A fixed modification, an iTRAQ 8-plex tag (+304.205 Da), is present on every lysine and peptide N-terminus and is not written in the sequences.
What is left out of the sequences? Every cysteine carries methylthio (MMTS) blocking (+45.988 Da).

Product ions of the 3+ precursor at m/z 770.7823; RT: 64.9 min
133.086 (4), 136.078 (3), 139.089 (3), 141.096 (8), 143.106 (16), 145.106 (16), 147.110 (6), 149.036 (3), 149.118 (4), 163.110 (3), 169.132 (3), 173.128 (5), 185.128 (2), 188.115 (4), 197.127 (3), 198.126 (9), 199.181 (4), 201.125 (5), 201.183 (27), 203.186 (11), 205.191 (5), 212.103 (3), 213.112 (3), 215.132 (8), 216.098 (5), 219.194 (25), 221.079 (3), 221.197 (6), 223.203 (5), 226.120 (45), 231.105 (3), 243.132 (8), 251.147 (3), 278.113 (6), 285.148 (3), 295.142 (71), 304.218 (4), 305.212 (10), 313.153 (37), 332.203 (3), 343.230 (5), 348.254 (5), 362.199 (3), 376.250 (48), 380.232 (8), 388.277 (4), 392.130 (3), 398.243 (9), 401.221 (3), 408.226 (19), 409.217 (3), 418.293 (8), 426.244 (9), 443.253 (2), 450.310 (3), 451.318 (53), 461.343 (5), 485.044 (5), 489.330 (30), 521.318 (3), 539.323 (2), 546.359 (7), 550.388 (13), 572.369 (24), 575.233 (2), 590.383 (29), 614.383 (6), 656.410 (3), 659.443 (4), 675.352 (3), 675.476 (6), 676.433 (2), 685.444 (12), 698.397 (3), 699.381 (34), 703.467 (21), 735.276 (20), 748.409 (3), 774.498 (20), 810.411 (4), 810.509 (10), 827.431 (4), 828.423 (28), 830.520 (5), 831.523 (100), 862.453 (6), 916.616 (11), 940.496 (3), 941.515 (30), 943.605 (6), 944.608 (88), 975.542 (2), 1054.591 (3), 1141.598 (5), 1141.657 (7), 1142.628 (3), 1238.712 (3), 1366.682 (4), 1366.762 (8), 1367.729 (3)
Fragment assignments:
173.128	int(SI-28)
185.128	int(IA)
201.125	int(SI)
216.098	int(QS)
226.120	int(PQ)
243.132	int(IE)
305.212	whole tag
348.254	a1
376.250	b1
392.130	int(IEC)
443.253	int(SIIE)
451.318	y1
461.343	a2
489.330	b2
550.388	y2
572.369	b3-18
590.383	b3
675.352	y9-17^2
685.444	b4-18
699.381	y3
703.467	b4
774.498	b5
810.411	y4-18
828.423	y4
831.523	b6
916.616	a7
941.515	y5
944.608	b7
1054.591	y6
Assignment: AITIAGIPQSIIECVK 99%
Mods: only the fixed ones | Elemental formula: C89[13C]14H180N24[15N]2O28S2 | Calculated mass: 2309.3312 Da | Precursor error: -2.7 ppm | Backbone bonds with an ion: 13 of 15 | Taxon: Homo sapiens | Measured neutral mass: 2309.325 Da

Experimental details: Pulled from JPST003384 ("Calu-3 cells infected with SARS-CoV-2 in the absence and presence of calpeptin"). The analysed material came from Homo sapiens. The proteins were cleaved with trypsin. For these measurements the instrument was TripleTOF 5600.